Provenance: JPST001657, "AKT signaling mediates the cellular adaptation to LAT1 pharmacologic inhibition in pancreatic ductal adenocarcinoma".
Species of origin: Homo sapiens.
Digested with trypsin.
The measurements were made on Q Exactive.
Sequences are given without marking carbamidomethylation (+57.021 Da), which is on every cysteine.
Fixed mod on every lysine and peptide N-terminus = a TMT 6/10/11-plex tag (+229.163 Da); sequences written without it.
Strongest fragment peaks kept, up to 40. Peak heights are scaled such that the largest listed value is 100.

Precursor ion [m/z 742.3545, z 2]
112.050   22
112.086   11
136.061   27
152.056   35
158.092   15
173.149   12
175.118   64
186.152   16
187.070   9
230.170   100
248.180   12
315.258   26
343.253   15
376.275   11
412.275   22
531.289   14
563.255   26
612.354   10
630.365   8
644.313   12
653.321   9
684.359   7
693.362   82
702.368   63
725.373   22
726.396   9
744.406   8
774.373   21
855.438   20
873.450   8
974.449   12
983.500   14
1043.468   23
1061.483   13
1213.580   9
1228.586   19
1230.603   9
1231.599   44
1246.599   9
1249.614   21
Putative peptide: IS[Phospho]AEGGEQVER
Chance of being right: 99%
Chemical formula: C55[13C]4H100N16[15N]O25P | Theoretical neutral mass: 1482.6918 Da | Error: +1.8 ppm | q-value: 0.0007 | Measured neutral mass: 1482.694 Da | Order not fixed by the main ion series: A3-E4, G5-E7, Q8-E10
What each peak is: {"y1": 175.12, "y4": 531.29, "y7": 774.37, "y9": 974.45, "b1": 343.25, "y1-NH3": 158.09, "y10-H3PO4": 1043.47, "b2-H3PO4": 412.28, "b4-H3PO4": 612.35, "b6-H3PO4": 726.40, "b7-H3PO4": 855.44, "b8-H3PO4": 983.50, "a1": 315.26, "prec-H3PO4++": 693.36, "imm R-NH3": 112.09, "cleaved tag": 230.17}